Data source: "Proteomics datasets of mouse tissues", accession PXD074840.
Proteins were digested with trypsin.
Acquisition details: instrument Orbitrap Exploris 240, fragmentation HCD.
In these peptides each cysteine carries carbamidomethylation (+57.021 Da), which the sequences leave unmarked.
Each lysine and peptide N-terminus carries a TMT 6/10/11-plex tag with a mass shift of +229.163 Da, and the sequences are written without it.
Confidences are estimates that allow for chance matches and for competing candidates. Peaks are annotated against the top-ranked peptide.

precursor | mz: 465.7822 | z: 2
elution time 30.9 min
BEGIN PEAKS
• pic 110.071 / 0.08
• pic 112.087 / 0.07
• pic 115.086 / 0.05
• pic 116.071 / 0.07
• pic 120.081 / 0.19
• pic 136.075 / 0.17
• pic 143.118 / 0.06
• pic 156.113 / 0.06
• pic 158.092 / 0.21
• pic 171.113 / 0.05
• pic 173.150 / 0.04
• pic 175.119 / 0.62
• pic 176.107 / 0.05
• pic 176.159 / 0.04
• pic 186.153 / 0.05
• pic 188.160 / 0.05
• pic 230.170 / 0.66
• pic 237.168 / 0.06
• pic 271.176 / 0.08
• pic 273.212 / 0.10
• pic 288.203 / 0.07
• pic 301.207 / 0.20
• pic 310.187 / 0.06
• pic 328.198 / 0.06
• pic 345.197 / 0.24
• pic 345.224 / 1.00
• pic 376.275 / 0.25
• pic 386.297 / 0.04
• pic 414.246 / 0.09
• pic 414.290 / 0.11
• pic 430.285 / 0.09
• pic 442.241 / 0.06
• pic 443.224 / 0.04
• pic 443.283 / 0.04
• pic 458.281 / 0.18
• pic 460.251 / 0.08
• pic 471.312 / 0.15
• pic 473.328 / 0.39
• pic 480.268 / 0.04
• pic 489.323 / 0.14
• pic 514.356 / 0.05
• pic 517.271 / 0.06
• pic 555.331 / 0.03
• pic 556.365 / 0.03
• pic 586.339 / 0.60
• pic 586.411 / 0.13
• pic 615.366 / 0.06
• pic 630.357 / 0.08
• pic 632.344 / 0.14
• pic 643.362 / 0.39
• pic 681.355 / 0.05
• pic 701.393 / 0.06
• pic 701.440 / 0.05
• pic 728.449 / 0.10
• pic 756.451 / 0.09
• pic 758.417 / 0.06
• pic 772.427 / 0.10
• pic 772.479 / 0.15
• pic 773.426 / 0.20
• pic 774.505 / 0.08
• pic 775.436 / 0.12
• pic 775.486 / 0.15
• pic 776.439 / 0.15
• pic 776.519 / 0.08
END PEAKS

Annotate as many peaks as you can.
y3: 345.224
cleaved tag: 230.170
y1: 175.119
b4: 586.339
b5: 643.362
y1-17: 158.092
b1: 301.207
b3: 471.312
b2: 414.290
a1: 273.212
a6: 728.449
b6: 756.451
y2-17: 271.176
y4: 460.251
y6: 630.357
Imm-R-17: 112.087
y2: 288.203
a5: 615.366
y3-17: 328.198
y4-18: 442.241
int LG-28: 143.118
y5: 517.271
int LG: 171.113
y4-17: 443.224
a2: 386.297

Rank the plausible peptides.
#1 ALGN(deam)GLR | firm